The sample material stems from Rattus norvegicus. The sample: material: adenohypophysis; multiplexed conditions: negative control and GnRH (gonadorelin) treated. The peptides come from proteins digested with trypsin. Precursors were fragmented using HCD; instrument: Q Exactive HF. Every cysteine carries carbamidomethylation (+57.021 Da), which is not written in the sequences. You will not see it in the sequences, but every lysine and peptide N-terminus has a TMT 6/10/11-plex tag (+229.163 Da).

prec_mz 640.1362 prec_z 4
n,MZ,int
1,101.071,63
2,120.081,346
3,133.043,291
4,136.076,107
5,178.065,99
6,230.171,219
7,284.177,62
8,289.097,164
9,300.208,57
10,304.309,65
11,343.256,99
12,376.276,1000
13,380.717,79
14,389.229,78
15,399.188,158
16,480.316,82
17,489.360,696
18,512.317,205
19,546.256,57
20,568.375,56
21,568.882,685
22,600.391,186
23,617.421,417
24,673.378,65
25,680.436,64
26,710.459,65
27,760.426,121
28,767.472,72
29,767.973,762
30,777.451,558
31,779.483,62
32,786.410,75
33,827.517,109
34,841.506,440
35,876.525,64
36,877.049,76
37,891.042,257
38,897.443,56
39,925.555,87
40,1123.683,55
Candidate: LHSLVKPSVDFVCQLK
Assignment confidence: 0.99
Modifications: only the fixed ones | Calculated mass: 2556.5070 Da | Share of listed intensity explained: 87% | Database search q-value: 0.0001 | Protein: Glutathione S-transferase LANCL1 (Lancl1, Q9QX69) | Protein positions: 240-255 | Species: Rattus norvegicus
Peaks accounted for:
- 376.276: y_1
- 489.360: y_2
- 617.421: y_3
- 777.451: y_4
- 389.229: y_4(2+)
- 876.525: y_5
- 343.256: b_1
- 480.316: b_2
- 284.177: b_3(2+)
- 680.436: b_4
- 568.882: b_6(2+)
- 710.459: b_9(2+)
- 767.973: b_10(2+)
- 512.317: b_10(3+)
- 841.506: b_11(2+)
- 891.042: b_12(2+)
- 600.391: y_3-NH3
- 760.426: y_4-NH3
- 380.717: y_4-NH3(2+)
- 289.097: internal CQ
- 399.188: internal PSVD
- 546.256: internal PSVDF
- 101.071: imm(Q)
- 120.081: imm(F)
- 133.043: imm(C(cam))
- 230.171: cleaved tag